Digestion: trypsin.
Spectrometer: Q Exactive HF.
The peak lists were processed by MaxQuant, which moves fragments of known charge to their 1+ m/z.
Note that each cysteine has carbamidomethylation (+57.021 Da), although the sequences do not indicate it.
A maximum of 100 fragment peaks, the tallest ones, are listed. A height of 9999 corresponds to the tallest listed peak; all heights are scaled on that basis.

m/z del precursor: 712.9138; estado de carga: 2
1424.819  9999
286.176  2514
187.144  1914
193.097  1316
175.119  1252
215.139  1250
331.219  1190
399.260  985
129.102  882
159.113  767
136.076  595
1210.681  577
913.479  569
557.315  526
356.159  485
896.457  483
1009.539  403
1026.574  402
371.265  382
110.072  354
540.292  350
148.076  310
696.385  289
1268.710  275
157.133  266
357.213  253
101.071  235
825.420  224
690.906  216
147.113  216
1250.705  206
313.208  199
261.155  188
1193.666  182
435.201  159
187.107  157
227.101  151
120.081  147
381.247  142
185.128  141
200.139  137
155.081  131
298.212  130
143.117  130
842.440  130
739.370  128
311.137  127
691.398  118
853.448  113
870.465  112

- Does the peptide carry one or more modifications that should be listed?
  No, none to report.

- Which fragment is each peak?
  175.12: y1 +R; 331.22: y2 +R; 557.32: y4 +PE; 842.44: y7 +EGV; 913.48: y8 +A; 1026.57: y9 +I; 1210.68: y11 +AI; 215.14: b2 +TI; 286.18: b3 +A; 399.26: b4 +I; 1250.71: b12; 313.21: y2-H2O; 540.29: y4-NH3; 696.39: y6-NH3; 825.42: y7-NH3; 896.46: y8-NH3; 1009.54: y9-NH3; 1193.67: y11-NH3; 381.25: b4-H2O; 187.14: a2; 371.27: a4; 1424.82: prec; 157.13: internal-IA-CO; 185.13: internal-IA; 227.10: internal-PE; 298.21: internal-IAI

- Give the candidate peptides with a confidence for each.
  1. TIAIIAEGVPERR [firm]

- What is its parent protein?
  ATP citrate synthase (BJF96_g365, A0A2J8D2Y1), residues 135 to 147.

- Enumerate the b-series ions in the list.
  b2, b3, b4 and b12.

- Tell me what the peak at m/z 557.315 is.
  Peak at m/z 557.315, assigned y4: the last 4 residues (PERR), charge 1+.